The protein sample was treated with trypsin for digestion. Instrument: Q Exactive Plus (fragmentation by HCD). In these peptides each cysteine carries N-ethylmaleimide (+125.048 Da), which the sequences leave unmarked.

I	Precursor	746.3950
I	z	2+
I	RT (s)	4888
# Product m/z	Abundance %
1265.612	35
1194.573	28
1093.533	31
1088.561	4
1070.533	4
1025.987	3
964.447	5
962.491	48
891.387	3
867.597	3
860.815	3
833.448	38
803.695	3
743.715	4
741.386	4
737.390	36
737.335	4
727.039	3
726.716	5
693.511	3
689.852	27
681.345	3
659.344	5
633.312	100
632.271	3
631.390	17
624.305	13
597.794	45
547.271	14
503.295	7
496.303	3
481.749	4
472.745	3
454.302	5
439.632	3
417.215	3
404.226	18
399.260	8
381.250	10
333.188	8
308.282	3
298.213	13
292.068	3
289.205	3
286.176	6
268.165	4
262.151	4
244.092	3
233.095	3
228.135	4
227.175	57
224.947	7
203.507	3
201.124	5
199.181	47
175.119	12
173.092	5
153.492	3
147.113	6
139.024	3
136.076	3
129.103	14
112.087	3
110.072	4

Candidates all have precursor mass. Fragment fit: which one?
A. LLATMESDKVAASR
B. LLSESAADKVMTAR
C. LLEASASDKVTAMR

The answer is A.

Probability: 99%
Matched peaks:
R-NH3 immonium 112.087
internal AT 173.092
y1 175.119
a2 199.181
b2 227.175
internal TM 233.095
y2 262.151
internal LAT-H2O 268.165
internal LAT 286.176
b3 298.213
y3 333.188
b4-H2O 381.250
b4 399.260
y4 404.226
internal LATM 417.215
y9-H2O++ 472.745
y9++ 481.749
y5 503.295
y10++ 547.271
y11++ 597.794
y12-H2O++ 624.305
y6 631.390
y12++ 633.312
b6 659.344
y13-NH3++ 681.345
y13++ 689.852
prec-H2O++ 737.390
y8 833.448
y9 962.491
b10 1088.561
y10 1093.533
y11 1194.573
y12 1265.612